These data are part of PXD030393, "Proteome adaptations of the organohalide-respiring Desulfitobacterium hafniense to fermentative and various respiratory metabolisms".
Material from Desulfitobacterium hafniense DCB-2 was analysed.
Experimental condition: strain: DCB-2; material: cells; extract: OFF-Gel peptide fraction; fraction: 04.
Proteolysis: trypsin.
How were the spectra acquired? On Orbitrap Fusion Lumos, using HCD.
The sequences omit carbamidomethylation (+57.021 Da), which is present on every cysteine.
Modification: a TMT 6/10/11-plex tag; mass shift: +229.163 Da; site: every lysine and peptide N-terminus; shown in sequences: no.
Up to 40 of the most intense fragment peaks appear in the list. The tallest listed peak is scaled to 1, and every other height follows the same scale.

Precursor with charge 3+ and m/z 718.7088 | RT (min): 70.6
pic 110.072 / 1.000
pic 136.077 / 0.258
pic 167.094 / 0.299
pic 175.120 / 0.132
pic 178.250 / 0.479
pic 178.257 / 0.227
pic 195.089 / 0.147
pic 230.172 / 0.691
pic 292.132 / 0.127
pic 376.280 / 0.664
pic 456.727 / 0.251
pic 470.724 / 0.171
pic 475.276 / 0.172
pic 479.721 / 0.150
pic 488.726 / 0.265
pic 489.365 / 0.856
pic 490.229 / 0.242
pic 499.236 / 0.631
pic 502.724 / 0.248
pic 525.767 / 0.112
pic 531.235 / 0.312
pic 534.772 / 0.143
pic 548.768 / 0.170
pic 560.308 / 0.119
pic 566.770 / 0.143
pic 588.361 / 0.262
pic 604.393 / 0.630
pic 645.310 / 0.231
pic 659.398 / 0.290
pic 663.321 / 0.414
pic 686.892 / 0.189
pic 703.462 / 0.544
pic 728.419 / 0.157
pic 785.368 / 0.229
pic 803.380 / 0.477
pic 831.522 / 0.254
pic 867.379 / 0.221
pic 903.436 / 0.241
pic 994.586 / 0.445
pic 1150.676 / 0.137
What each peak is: 376.28 (y1+ +K), 489.37 (y2+ +I), 604.39 (y3+ +D), 703.46 (y4+ +V), 831.52 (y5+ +Q), 994.59 (y6+ +Y), 1150.68 (y8+ +GV), 867.38 (b6+), 502.72 (b7++ +H), 531.24 (b8++ +G), 167.09 (GH-CO internal), 195.09 (GH internal), 292.13 (YQ internal), 110.07 (imm H), 136.08 (imm Y), 230.17 (whole tag)
Sequence: SSQDM(diox)GHGVYQVDIK
Confidence: 85%
Alternative assignments: none in contention
Mods: dioxidation on M5
Precursor error: +10.1 ppm
Backbone bonds with an ion: 9 of 14
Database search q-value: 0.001
Protein's organism: Desulfitobacterium hafniense
Residues the ladder does not order: S1-G6